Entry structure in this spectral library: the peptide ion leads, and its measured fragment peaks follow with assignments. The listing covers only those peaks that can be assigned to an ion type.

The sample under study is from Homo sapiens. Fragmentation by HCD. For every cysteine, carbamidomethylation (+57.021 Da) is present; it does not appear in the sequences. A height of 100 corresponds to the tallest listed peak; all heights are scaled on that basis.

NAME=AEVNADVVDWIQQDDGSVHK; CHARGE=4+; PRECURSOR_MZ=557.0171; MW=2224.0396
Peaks
159.092 85 (imm(W))
173.092 36 (a2)
186.087 24 (internal NA)
187.108 14 (internal SV)
201.087 53 (b2)
214.119 21 (internal VN)
215.103 23 (internal DV)
242.150 25 (internal IQ)
266.161 18 (y2-H2O)
274.119 52 (internal DW-CO)
284.172 40 (y2)
300.152 17 (b3)
301.115 20 (internal NAD)
302.114 100 (internal DW)
400.183 36 (internal VNAD)
414.197 14 (b4)
485.236 27 (b5)
498.230 39 (y9-H2O 2+)
498.725 47 (y9-NH3 2+)
507.235 15 (y9 2+)
527.296 37 (y5)
563.777 26 (y10 2+)
583.238 20 (b6-NH3)
600.263 67 (b6)
642.312 16 (y6)
656.810 15 (y11 2+)
682.302 19 (b7-NH3)
699.330 40 (b7)
714.331 28 (y12 2+)
757.337 45 (y7)
868.378 45 (y8-NH3)
885.396 60 (y8)
995.453 20 (y9-H2O)
996.439 66 (y9-NH3)
1013.463 65 (y9)
1126.548 37 (y10)
Probability: 0.99

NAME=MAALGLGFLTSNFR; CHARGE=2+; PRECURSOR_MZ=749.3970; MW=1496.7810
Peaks
104.052 11 (imm(M))
158.092 11 (y1-NH3)
175.089 29 (a2)
175.118 11 (y1)
203.084 86 (b2)
242.148 14 (internal ALG)
274.121 88 (b3)
419.206 10 (y3-NH3)
523.258 19 (y4)
624.304 18 (y5)
737.389 26 (y6)
884.453 13 (y7)
941.482 100 (y8)
1054.558 14 (y9)
1111.585 76 (y10)
Probability: 0.99